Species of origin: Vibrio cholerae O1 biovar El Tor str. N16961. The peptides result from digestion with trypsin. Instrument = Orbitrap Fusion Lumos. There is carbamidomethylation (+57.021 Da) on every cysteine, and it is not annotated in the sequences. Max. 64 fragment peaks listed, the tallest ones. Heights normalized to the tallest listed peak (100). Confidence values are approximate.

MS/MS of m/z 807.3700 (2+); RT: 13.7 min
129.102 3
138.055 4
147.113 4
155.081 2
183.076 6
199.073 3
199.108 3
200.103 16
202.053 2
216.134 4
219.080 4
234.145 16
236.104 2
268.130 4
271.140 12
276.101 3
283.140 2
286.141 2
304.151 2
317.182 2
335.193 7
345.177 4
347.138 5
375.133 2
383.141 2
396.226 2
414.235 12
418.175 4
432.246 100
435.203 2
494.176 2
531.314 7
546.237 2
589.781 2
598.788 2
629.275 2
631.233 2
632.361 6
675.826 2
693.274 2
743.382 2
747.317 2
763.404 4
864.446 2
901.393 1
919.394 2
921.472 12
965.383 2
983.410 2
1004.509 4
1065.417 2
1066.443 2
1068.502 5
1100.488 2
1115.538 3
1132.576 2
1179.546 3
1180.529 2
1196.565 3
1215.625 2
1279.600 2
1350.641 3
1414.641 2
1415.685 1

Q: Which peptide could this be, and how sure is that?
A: {"AQAM(+15.99)QM(+15.99)GTMTVPTSK": "confident"}

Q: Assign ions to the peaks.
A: {"432.246": "y4", "200.103": "b2", "234.145": "y2", "271.140": "b3", "414.235": "y4-H2O", "921.472": "y9", "531.314": "y5", "335.193": "y3", "183.076": "b2-NH3", "632.361": "y6", "347.138": "internal QAM(+15.99)", "1068.502": "y10", "219.080": "internal AM(+15.99)", "1004.509": "y10-CH4SO", "216.134": "y2-H2O", "418.175": "b4", "763.404": "y7", "147.113": "y1", "268.130": "internal PTS-H2O", "1179.546": "y11-NH3", "276.101": "internal M(+15.99)Q", "1350.641": "y13-CH4SO", "129.102": "y1-H2O", "1196.565": "y11", "199.108": "internal PT", "1065.417": "b10-H2O", "317.182": "y3-H2O", "589.781": "y11-H2O²⁺", "1414.641": "y13", "286.141": "internal PTS", "546.237": "b5", "494.176": "internal AM(+15.99)QM(+15.99)", "629.275": "b6-CH4SO", "693.274": "b6", "1279.600": "y12-CH4SO", "864.446": "y8", "598.788": "y11²⁺"}

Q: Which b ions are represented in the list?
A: b2, b3, b4, b5 and b6.

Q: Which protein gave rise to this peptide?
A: Uncharacterized protein (VC_A0547, Q9KM42), residues 2 to 16.

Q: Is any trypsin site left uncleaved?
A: Missed sites: 0.